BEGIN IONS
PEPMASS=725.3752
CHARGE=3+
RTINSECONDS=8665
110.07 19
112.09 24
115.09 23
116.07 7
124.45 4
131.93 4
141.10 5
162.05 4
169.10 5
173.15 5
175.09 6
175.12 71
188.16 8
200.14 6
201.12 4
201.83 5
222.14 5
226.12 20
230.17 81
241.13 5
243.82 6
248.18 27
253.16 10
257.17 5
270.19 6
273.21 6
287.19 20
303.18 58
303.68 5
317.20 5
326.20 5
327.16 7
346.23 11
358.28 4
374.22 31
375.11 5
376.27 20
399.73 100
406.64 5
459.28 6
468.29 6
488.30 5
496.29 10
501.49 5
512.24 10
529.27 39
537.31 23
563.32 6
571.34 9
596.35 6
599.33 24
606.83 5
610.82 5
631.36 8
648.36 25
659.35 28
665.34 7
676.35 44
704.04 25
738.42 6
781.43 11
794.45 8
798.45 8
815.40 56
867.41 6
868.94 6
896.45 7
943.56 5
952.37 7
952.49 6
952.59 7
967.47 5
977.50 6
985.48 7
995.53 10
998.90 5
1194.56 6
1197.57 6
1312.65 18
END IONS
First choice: [+229.1629]-GSPQTDM[+15.9949]SLVDLRPEQR, 99%
Modified residues: a TMT 6/10/11-plex tag on the N-terminus and oxidation on M7
Protein: Uncharacterized protein (CHLRE_11g467561v5, A8JF23)
Position in protein: 101-117
Measured neutral mass: 2173.104 Da
Peak annotations: Imm-R-NH3 at 112.09 | y(1) at 175.12 | int. SL at 201.12 | int. PQ at 226.12 | tag ion at 230.17 | int. LR at 270.19 | b(1) at 287.19 | y(2) at 303.18 | int. PQT at 327.16 | a(2) at 346.23 | b(2) at 374.22 | y(6)++ at 399.73 | int. LRPE at 496.29 | y(4)-NH3 at 512.24 | y(4) at 529.27 | y(9)++ at 563.32 | a(4) at 571.34 | b(4) at 599.33 | y(10)++ at 606.83 | p-CH4SO+++ at 704.04 | y(6)-NH3 at 781.43 | y(6) at 798.45 | b(6) at 815.40 | y(7)-NH3 at 896.45 | b(8)-CH4SO at 985.48 | y(8)-NH3 at 995.53 | b(11)-CH4SO at 1312.65

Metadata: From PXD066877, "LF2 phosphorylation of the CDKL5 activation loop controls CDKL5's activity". The biological material was derived from Chlamydomonas reinhardtii. The study asks how the kinase CDKL5 (LF5) is activated by LF2 and how its loss changes cilia in Chlamydomonas. Purified flagella from wild type and lf5 mutant cells, along with CDKL5 mutant and rescued strains, were compared by TMT-labelled proteomics and phosphoproteomics. Each run holds a TMT mix of several strains. Sample conditions: method: TMT 6-plex, Q Exactive Plus. The peptides result from digestion with trypsin. Fragmentation was done with HCD.